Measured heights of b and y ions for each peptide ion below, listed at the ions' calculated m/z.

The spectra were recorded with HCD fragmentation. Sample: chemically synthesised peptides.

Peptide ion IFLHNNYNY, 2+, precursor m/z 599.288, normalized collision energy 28
182.08 82 y1
261.16 35 b2
296.12 41 y2
370.20 9 b6^2
451.73 11 b7^2
508.75 11 b8^2
511.30 19 b4
625.35 22 b5
739.39 69 b6
824.33 6 y6
902.45 100 b7
937.42 17 y7
1016.49 61 b8
1084.48 10 y8

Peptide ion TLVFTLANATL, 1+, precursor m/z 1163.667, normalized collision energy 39
132.10 1 y1
215.14 100 b2
233.15 3 y2
314.21 30 b3
418.23 1 y4
461.28 5 b4
489.27 1 y5
562.32 2 b5
602.35 1 y6
675.41 1 b6

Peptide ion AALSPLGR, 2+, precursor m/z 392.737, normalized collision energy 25
143.08 29 b2
175.12 9 y1
221.64 47 y4^2
232.14 3 y2
256.17 16 b3
265.16 5 y5^2
321.70 4 y6^2
343.20 13 b4
345.22 4 y3
442.28 96 y4
529.31 100 y5
642.39 64 y6
713.43 6 y7

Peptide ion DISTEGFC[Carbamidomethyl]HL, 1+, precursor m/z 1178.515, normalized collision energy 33
229.12 11 b2
269.16 100 y2
316.15 4 b3
429.19 64 y3
546.24 4 b5
576.26 13 y4
603.26 12 b6
633.28 50 y5
750.33 10 b7
762.32 14 y6
863.37 13 y7
910.36 3 b8
950.40 20 y8
1047.42 11 b9
1063.49 9 y9